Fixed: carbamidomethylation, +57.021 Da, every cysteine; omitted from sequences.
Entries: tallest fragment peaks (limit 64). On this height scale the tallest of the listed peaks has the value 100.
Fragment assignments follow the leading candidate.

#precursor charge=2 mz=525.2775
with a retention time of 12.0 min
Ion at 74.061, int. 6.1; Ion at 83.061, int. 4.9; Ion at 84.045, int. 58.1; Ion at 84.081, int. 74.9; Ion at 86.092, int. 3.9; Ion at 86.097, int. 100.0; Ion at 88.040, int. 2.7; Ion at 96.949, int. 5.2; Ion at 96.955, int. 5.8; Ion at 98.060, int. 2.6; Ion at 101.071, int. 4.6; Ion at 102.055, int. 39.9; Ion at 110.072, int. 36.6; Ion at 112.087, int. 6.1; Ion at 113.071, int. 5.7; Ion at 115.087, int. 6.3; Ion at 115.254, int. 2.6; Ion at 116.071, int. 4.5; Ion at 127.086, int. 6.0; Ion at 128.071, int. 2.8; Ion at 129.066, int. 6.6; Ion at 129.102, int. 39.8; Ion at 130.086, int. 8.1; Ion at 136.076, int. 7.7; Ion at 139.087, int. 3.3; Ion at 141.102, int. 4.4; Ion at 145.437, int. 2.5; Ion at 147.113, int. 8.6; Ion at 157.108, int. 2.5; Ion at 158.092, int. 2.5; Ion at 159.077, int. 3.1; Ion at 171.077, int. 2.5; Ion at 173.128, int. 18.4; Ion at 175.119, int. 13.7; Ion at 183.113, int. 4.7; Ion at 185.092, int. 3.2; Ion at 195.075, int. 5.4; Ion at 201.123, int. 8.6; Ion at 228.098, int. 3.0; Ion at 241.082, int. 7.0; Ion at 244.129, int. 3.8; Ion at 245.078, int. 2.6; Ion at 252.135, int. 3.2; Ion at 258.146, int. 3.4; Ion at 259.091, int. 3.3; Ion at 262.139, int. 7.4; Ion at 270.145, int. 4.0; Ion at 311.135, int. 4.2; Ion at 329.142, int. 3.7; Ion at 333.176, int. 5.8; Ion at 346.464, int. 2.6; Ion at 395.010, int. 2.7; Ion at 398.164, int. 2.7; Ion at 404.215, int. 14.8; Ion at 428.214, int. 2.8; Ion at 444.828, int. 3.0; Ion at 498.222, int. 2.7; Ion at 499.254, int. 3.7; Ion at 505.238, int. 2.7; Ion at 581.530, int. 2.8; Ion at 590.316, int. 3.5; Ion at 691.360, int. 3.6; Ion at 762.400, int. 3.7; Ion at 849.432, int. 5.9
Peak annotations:
y1: 147.113
y2: 262.139
y3: 333.176
y4: 404.215
y6: 590.316
y7: 691.360
y8: 762.400
y9: 849.432
b2: 201.123
y1-H2O: 129.102
y1-NH3: 130.086
y2-H2O: 244.129
b2-H2O: 183.113
b3-H2O: 270.145
a2: 173.128
int SVA: 258.146
imm(T): 74.061
imm(K-NH3): 84.081
imm(L/I): 86.097
imm(D): 88.040
Possible sequences: {"ISSATSVAADK": 0.99}
Modified residues: none; Monoisotopic mass: 1048.5401 Da; Explained intensity: 52%; Backbone bonds with an ion: 8 of 10; Observed mass: 1048.540 Da; Order not shown by the fragments: I1-S2, S6-V7

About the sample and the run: The digestion used trypsin. Ions fragmented via HCD.